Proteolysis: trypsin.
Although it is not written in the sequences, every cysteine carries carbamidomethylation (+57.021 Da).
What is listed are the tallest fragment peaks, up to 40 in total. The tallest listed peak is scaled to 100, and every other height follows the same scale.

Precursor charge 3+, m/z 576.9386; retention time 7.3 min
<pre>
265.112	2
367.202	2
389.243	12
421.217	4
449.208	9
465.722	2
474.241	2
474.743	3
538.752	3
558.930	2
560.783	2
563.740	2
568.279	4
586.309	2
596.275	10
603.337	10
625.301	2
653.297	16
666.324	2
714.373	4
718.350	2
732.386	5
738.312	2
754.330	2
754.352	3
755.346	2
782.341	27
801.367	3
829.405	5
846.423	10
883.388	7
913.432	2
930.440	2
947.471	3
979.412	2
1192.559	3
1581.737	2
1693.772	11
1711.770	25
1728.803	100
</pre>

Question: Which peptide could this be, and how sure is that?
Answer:
1) REYFGETNEDVNKK, 99%

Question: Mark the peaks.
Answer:
precursor+: 1728.803
b6+: 782.341
b5+: 653.297
y3+: 389.243
y5+: 603.337
y7+: 846.423
b4+: 596.275
b3+: 449.208
b7+: 883.388
y7-NH3+: 829.405
y6+: 732.386
y6-H2O+: 714.373
a4+: 568.279
a3+: 421.217
y8+: 947.471
y9++: 538.752
y8++ iso1: 474.743
y8++: 474.241
y5-NH3+: 586.309
a5+: 625.301
b9++: 563.740
b8-H2O+: 979.412
y8-NH3+: 930.440
y8-NH3++: 465.722

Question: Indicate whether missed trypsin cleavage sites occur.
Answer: 2, namely after R1 and K13.